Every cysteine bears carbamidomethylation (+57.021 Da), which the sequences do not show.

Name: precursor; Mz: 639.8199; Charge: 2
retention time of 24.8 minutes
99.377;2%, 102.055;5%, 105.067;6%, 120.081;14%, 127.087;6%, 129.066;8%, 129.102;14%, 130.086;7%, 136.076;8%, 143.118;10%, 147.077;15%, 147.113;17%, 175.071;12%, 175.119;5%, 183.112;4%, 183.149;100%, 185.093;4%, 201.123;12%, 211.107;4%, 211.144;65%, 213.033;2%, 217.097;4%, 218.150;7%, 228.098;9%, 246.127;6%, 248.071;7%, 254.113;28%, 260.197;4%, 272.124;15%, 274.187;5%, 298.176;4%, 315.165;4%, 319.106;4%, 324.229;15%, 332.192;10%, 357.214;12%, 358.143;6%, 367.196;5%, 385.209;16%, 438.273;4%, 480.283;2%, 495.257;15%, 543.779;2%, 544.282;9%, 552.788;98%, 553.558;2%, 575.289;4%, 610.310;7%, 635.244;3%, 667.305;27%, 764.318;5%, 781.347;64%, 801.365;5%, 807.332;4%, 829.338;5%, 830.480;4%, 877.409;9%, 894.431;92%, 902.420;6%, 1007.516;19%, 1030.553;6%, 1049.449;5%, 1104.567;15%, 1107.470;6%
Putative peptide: SSPILNGDYNAK (very high, 99%)
Elemental formula: C55H87N15O20; Calculated mass: 1277.6252 Da; Precursor mass error: +0.1 ppm; Matched intensity: 80%; Cleavages seen: 9 of 11; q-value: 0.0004; Observed mass: 1277.625 Da
Fragment assignments: 147.113 y1; 218.150 y2; 332.192 y3; 495.257 y4; 667.305 y6; 781.347 y7; 894.431 y8; 1007.516 y9; 1104.567 y10; 552.788 y10++; 175.071 b2; 272.124 b3; 385.209 b4; 129.102 y1-H2O; 130.086 y1-NH3; 201.123 y2-NH3; 315.165 y3-NH3; 764.318 y7-NH3; 877.409 y8-NH3; 543.779 y10-H2O++; 254.113 b3-H2O; 367.196 b4-H2O; 480.283 b5-H2O; 147.077 a2; 357.214 a4; 183.149 internal PI-CO; 185.093 internal SP; 211.144 internal PI; 298.176 internal SPI; 324.229 internal PIL; 438.273 internal PILN; 136.076 Y immonium

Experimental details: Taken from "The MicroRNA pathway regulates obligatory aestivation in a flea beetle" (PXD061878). This one is from Psylliodes chrysocephalus. Proteins were proteolysed with trypsin. Spectra from Q Exactive, fragmentation method HCD.